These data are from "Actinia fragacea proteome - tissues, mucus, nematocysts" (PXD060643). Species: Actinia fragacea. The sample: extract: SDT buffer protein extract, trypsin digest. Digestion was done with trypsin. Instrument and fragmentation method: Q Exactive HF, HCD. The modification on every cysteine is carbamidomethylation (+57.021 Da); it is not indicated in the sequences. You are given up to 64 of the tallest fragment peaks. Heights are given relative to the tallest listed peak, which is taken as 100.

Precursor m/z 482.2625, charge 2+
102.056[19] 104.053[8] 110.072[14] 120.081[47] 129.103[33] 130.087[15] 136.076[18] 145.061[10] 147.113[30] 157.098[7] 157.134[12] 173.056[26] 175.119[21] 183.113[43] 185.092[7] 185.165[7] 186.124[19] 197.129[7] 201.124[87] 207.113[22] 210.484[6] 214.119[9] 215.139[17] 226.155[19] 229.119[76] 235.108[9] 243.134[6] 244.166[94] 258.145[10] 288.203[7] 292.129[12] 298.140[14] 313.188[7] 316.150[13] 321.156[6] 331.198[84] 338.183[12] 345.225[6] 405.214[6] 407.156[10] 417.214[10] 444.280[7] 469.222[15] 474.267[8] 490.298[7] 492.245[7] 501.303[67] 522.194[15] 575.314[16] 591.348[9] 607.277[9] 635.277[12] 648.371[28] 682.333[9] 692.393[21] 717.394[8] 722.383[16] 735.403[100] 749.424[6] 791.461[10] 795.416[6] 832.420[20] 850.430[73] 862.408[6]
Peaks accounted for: 147.11 -> y1, 244.17 -> y2, 331.20 -> y3, 444.28 -> y4, 501.30 -> y5, 648.37 -> y6, 735.40 -> y7, 850.43 -> y8, 229.12 -> b2, 316.15 -> b3, 129.10 -> y1-H2O, 130.09 -> y1-NH3, 226.16 -> y2-H2O, 313.19 -> y3-H2O, 717.39 -> y7-H2O, 832.42 -> y8-H2O, 298.14 -> b3-H2O, 201.12 -> a2, 157.10 -> internal-SP-CO, 185.09 -> internal-SP, 207.11 -> internal-SF-CO, 235.11 -> internal-SF, 258.15 -> internal-GIS, 292.13 -> internal-SFG, 405.21 -> internal-SFGI, 407.16 -> internal-DSFG, 120.08 -> imm F
Putative IDs: {"LDSFGISPK": "secure, 99%"}
Modified residues: none
Source protein: Protein disulfide-isomerase (LOC116299976, A0A6P8I7L6)
Measured neutral mass: 962.510 Da
Residues whose order the peaks leave open: none